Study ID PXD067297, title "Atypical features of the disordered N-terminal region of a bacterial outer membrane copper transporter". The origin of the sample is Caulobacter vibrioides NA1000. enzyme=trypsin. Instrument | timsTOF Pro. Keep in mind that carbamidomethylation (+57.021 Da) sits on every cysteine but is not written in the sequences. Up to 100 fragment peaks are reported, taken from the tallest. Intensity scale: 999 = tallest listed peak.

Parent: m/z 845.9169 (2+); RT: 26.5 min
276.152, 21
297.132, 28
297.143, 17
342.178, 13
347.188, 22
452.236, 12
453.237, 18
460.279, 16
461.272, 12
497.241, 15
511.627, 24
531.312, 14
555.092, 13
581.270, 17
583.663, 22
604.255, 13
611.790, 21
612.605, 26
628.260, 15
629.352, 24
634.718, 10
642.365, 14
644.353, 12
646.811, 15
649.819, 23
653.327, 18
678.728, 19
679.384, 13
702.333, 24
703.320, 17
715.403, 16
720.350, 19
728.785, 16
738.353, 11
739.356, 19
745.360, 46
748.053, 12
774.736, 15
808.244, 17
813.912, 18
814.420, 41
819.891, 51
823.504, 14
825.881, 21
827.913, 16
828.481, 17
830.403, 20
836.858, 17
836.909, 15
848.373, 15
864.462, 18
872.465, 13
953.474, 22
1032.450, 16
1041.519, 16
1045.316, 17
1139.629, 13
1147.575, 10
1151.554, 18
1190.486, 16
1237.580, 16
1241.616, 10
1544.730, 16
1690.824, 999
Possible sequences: {"SHAGVAQSM(+15.99)FQALAEK": "90%"}
Mods: oxidation on M9; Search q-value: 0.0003; From protein: Aspartokinase (CCNA_00886, A0A0H3C6R1); Position in protein: 361-376; Protein's organism: Caulobacter vibrioides; Order taken from the database: S1-S8, M9-F10
Peak annotations: p (1690.82); y3 (347.19); y8 (953.47); y11-NH3²⁺ (611.79); y2 (276.15); b8-H2O (720.35); p-CH4SO²⁺ (813.91); y10-NH3 (1151.55); b10 (1032.45); y4 (460.28); b15 (1544.73); p-H2O²⁺ (836.91); y5 (531.31); b8 (738.35)